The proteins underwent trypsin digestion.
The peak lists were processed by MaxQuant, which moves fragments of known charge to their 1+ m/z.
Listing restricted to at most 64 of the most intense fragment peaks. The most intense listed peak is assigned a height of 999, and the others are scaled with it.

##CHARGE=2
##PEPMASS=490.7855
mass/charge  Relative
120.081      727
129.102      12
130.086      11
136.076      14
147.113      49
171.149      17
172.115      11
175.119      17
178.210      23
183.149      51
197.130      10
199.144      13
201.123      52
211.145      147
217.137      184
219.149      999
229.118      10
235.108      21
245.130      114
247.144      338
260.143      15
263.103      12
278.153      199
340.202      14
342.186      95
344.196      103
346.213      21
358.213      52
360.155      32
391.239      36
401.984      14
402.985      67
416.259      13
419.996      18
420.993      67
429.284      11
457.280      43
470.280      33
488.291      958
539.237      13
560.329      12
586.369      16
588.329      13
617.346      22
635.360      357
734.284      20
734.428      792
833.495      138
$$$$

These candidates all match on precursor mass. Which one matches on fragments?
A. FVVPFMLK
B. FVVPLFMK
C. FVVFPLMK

FVVFPLMK, labeled C. b and y ions matched to peaks: 7 for A, 7 for B and 9 for C.

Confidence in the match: confident
Annotation:
219.149,a2
488.291,y4
734.428,y6
120.081,immonium F
635.360,y5
247.144,b2
278.153,y2
211.145,internal-PL
833.495,y7
245.130,internal-FP
344.196,internal-VFP
342.186,internal-PLM
358.213,internal-FPL
183.149,internal-PL-CO
147.113,y1
457.280,internal-VFPL
391.239,y3
470.280,y4-H2O
346.213,b3
171.149,internal-VV-CO
260.143,y2-H2O
199.144,internal-VV
129.102,y1-H2O
130.086,y1-NH3